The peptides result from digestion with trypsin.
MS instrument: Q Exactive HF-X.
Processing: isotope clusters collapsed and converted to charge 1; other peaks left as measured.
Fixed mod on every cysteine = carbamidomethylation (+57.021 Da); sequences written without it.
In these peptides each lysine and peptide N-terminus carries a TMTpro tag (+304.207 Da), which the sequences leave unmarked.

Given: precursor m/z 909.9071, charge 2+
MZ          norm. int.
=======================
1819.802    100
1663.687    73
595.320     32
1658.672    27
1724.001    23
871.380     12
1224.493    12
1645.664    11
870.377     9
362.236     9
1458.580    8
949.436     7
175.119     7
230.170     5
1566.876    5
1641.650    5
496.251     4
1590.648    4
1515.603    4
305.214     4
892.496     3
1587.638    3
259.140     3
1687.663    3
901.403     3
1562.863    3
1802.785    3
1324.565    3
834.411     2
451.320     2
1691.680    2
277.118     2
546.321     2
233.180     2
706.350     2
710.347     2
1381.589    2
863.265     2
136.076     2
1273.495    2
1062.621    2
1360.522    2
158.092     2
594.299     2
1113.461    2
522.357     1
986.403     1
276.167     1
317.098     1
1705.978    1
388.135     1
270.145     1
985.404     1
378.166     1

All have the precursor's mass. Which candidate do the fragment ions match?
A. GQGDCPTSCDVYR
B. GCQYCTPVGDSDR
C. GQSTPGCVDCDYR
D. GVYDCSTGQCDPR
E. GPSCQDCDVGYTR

E, i.e. GPSCQDCDVGYTR.

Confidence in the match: 0.99
Peak assignments: 175.119 is y1; 276.167 is y2; 496.251 is y4; 595.320 is y5; 710.347 is y6; 870.377 is y7; 985.404 is y8; 1113.461 is y9; 1273.495 is y10; 1360.522 is y11; 362.236 is b1; 546.321 is b3; 706.350 is b4; 834.411 is b5; 949.436 is b6; 1224.493 is b8; 158.092 is y1-NH3; 259.140 is y2-NH3; 136.076 is imm Y; 305.214 is intact tag